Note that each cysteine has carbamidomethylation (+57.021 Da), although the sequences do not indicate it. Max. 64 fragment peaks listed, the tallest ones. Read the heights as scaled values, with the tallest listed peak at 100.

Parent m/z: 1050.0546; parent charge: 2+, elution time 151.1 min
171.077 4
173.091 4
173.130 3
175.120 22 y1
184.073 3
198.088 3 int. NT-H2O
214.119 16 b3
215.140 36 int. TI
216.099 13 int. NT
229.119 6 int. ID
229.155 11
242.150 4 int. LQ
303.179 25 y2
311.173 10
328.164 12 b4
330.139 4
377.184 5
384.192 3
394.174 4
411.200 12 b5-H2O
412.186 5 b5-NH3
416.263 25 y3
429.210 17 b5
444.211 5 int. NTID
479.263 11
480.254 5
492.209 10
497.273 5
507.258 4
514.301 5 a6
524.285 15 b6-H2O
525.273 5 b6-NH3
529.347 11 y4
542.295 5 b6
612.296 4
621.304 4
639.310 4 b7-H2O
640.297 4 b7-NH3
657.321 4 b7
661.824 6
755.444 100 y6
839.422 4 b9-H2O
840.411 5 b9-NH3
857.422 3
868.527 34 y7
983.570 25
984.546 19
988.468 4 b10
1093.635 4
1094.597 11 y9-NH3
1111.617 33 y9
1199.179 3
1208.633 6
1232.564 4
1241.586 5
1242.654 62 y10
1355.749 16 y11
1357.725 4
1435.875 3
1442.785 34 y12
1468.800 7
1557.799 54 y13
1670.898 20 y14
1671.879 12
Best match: GGVNTIDSLMQDLPELLQR
Match confidence: 99%
Modifications: none; Formula: C89H151N25O31S; Calculated mass: 2098.0729 Da; Error: +10.4 ppm; Explained intensity: 76%; Source protein: BRO1 domain-containing protein (NEMVEDRAFT_v1g181204, A7RRP2); Position in protein: 428-446; Organism: Nematostella vectensis; Neutral mass: 2098.095 Da

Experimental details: Organism of origin: Nematostella vectensis. Conditions of this sample: material: whole polyps (3 females pooled); strain: North Carolina population; treatment: control (20 °C, normal conditions). Cleavage enzyme: trypsin. Data were collected with HCD fragmentation on Q Exactive.